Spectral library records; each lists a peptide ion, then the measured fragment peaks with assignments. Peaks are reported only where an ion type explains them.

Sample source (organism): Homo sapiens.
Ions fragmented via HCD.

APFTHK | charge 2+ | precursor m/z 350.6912
110.07/12.1 "imm. H"
120.08/9.9 "imm. F"
129.10/27.6 "y1-18"
130.09/7.4 "y1-17"
141.10/33.5 "a2"
147.11/12.4 "y1"
169.10/16.3 "b2"
217.13/14.8 "internal PF-28"
221.10/1.8 "internal TH-18"
239.11/14.2 "internal TH"
245.13/3.4 "internal PF"
266.16/15.8 "y2-18"
266.65/2.9 "y4^2+"
284.17/19.6 "y2"
306.17/55.4 "y5-18^2+"
315.17/100.0 "y5^2+"
346.17/2.3 "internal PFT"
367.21/6.8 "y3-18"
368.17/3.2 "internal FTH-18"
385.22/18.3 "y3"
386.18/12.9 "internal FTH"
483.23/8.1 "internal PFTH"
514.28/24.9 "y4-18"
532.29/64.9 "y4"
611.33/3.0 "y5-18"
629.34/29.9 "y5"
Est. probability: 0.99

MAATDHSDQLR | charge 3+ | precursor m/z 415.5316
110.07/28.8 "imm. H"
115.09/6.2 "internal AA-28"
143.08/7.9 "internal AA"
173.09/5.0 "internal AT"
175.09/47.8 "a2"
175.12/27.0 "y1"
203.09/12.8 "b2"
225.10/5.1 "internal HS"
244.13/11.3 "internal AAT"
271.18/5.7 "y2-17"
369.19/24.1 "y6-18^2+"
378.20/51.1 "y6^2+"
426.70/9.8 "y7-18^2+"
435.71/28.1 "y7^2+"
477.23/13.3 "y8-18^2+"
486.23/65.3 "y8^2+"
512.75/47.4 "y9-18^2+"
521.75/89.8 "y9^2+"
531.30/22.3 "y4"
548.27/43.0 "y10-18^2+"
557.27/100.0 "y10^2+"
618.33/82.8 "y5"
755.39/45.3 "y6"
870.41/13.5 "y7"
971.47/12.3 "y8"
Est. probability: 0.99